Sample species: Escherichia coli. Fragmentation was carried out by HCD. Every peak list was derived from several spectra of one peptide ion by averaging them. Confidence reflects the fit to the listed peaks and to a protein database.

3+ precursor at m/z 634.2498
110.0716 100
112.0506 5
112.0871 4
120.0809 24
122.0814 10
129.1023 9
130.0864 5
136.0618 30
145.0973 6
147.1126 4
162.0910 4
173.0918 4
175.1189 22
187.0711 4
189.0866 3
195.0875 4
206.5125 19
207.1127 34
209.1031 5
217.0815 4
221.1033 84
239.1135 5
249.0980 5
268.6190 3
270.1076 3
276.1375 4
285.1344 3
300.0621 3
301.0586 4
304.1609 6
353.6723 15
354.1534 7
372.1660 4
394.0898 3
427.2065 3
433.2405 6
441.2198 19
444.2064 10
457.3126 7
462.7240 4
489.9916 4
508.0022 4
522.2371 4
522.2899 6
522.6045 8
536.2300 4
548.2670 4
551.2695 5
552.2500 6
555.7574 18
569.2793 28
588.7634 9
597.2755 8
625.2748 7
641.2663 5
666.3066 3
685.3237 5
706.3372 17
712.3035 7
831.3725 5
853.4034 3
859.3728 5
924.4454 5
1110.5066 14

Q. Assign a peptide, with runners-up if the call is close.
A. KS(+79.97)FH(+79.97)MGEAFHQHER
Confidence: near certain

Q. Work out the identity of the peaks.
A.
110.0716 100 immonium H
112.0506 5 ?
112.0871 4 immonium R-NH3
120.0809 24 immonium F
122.0814 10 ?
129.1023 9 ?
130.0864 5 ?
136.0618 30 ?
145.0973 6 ?
147.1126 4 ?
162.0910 4 ?
173.0918 4 ?
175.1189 22 y1
187.0711 4 internal GE
189.0866 3 ?
195.0875 4 ?
206.5125 19 ?
207.1127 34 ?
209.1031 5 ?
217.0815 4 ?
221.1033 84 ?
239.1135 5 ?
249.0980 5 ?
268.6190 3 ?
270.1076 3 ?
276.1375 4 y4-H2O++
285.1344 3 internal FH
300.0621 3 ?
301.0586 4 ?
304.1609 6 y2
353.6723 15 y5++
354.1534 7 ?
372.1660 4 ?
394.0898 3 ?
427.2065 3 y6++
433.2405 6 ?
441.2198 19 y3
444.2064 10 ?
457.3126 7 ?
462.7240 4 y7++
489.9916 4 ?
508.0022 4 ?
522.2371 4 ?
522.2899 6 ?
522.6045 8 ?
536.2300 4 ?
548.2670 4 ?
551.2695 5 y4-H2O
552.2500 6 y4-NH3
555.7574 18 y9++
569.2793 28 y4
588.7634 9 ?
597.2755 8 ?
625.2748 7 ?
641.2663 5 ?
666.3066 3 ?
685.3237 5 ?
706.3372 17 y5
712.3035 7 ?
831.3725 5 ?
853.4034 3 y6
859.3728 5 ?
924.4454 5 y7
1110.5066 14 y9

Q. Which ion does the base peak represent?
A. The peak at m/z 110.0716 is the ion immonium H, which here means the immonium ion of histidine.

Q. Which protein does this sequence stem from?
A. Alpha-D-glucose 1-phosphate phosphatase YihX (yihX, P0A8Y3), residues 36 to 49.

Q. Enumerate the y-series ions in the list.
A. y1, y2, y3, y4, y5, y6, y7 and y9.